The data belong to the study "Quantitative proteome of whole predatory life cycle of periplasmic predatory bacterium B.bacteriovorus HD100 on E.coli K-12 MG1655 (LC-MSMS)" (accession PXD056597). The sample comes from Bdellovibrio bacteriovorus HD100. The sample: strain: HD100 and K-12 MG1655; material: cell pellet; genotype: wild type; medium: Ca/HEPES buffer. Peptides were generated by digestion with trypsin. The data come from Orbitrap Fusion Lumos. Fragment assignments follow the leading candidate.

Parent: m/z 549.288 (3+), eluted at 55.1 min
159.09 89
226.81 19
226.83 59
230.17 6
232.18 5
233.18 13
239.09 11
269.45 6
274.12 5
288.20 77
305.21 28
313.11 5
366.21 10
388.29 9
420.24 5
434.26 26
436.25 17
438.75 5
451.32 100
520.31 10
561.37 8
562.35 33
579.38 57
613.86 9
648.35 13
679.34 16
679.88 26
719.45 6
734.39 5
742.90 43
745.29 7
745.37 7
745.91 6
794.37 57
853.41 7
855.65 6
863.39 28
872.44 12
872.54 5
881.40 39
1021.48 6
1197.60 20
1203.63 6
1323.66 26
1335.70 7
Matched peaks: y1 (451.32), imm W (159.09), b4 (794.37), y2 (579.38), b5 (881.40), y2-NH3 (562.35), b5-H2O (863.39), intact tag (305.21), b1 (434.26), b3 (679.34), a2 (520.31), y2-H2O (561.37), a5 (853.41), int. SW (274.12)
Best hit: [TMTpro]-ENMDSWQK[TMTpro]
Conf.: 0.99
Mods: a TMTpro tag on the N-terminus and a TMTpro tag on K8; Formula: C59[13C]14H114N14[15N]4O22S; Calculated mass: 1644.8427 Da; Matched intensity: 52%; Bonds covered: 6 of 7; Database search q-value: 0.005; Source protein: Cytochrome c-type protein (nrfH, Q6MJF4); Residues the ladder does not order: N2-M3